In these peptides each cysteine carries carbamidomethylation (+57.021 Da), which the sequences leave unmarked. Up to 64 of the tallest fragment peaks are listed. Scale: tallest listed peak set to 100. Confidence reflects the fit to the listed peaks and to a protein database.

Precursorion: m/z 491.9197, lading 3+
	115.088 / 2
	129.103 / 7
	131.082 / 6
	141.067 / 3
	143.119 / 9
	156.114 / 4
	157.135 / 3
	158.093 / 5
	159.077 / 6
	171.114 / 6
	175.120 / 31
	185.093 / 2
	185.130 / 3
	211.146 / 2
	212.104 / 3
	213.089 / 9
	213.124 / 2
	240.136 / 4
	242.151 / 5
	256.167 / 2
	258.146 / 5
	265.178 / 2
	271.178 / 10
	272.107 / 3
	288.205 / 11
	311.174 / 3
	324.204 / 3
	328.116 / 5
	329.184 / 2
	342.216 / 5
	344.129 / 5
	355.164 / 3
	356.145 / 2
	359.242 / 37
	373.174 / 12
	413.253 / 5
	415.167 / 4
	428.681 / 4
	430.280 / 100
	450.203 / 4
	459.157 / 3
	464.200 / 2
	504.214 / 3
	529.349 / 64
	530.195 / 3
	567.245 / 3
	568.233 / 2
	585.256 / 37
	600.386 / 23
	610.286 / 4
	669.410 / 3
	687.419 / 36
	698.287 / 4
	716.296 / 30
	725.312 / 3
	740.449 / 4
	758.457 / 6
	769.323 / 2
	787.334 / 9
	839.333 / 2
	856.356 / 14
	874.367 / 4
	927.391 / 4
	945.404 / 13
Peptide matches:
#1 KEDPDMASAVAAIR: 99%
Modifications: none
Chemical formula: C61H104N18O22S
Precursor mass error: +5.4 ppm
Explained intensity: 92%
Cleavages seen: 11 of 13
From protein: Translation initiation factor eIF2B subunit alpha (EIF2B1, Q14232)
Taxon: Homo sapiens
Annotation: AS-CO internal (131.08), AS-H2O internal (141.07), AV-CO internal (143.12), AI-CO internal (157.14), y1-NH3+ (158.09), AS internal (159.08), AV internal (171.11), y1+ (175.12), DP-CO internal (185.09), AI internal (185.13), DP internal (213.09), b2-H2O+ (240.14), AVA internal (242.15), AAI internal (256.17), b2+ (258.15), y5++ (265.18), y2-NH3+ (271.18), y2+ (288.21), DPD internal (328.12), ASAV internal (329.18), y3-NH3+ (342.22), PDM internal (344.13), b3-H2O+ (355.16), b3-NH3+ (356.15), y3+ (359.24), b3+ (373.17), y4-NH3+ (413.25), PDMA internal (415.17), b8-H2O++ (428.68), y4+ (430.28), DPDM internal (459.16), b9-H2O++ (464.20), y5+ (529.35), b5-H2O+ (567.25), b5-NH3+ (568.23), b5+ (585.26), y6+ (600.39), y7-H2O+ (669.41), y7+ (687.42), b6-H2O+ (698.29), b6+ (716.30), y8-H2O+ (740.45), y8+ (758.46), b7-H2O+ (769.32), b7+ (787.33), b8-H2O+ (856.36), b8+ (874.37), b9-H2O+ (927.39), b9+ (945.40)

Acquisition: The sample analysed here came from Homo sapiens. Precursor fragmentation: HCD.